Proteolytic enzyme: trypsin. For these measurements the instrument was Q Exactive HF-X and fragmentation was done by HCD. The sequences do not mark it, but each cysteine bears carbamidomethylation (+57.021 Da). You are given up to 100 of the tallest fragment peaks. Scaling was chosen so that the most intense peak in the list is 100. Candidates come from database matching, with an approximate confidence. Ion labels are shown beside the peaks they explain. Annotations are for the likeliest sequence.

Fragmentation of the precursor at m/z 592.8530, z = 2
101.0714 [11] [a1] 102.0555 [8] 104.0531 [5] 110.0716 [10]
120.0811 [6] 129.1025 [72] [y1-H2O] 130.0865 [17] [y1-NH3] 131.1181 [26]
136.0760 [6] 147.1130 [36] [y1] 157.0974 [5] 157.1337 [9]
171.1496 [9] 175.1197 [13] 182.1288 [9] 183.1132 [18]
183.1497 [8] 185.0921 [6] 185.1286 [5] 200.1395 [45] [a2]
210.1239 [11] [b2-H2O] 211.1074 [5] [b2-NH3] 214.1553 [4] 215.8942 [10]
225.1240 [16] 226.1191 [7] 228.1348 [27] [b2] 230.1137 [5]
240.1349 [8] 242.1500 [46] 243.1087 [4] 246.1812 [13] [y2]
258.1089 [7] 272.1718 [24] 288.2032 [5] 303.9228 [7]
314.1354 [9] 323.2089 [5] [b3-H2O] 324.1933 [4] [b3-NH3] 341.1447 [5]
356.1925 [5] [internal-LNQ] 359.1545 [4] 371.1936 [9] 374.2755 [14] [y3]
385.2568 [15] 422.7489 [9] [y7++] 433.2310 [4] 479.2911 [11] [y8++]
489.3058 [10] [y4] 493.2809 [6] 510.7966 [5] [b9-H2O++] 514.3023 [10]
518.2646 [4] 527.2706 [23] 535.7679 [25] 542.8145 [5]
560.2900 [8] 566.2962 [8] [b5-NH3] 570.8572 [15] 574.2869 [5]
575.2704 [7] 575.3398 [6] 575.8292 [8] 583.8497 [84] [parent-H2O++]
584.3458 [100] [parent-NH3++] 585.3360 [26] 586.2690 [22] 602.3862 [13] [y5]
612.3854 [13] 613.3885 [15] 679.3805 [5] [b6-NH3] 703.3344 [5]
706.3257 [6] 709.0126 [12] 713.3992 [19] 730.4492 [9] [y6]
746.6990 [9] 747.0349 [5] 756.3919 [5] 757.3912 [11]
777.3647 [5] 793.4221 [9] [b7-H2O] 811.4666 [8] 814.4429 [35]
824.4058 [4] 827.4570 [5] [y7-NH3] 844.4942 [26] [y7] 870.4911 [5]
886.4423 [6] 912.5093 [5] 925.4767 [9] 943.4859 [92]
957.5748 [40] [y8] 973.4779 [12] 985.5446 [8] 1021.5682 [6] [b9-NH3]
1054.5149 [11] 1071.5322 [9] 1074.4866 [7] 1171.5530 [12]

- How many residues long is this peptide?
  Length: 10 residues.

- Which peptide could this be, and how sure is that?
  QVLNQIDKVK
Certainty: very high, 99%
Not ruled out: none found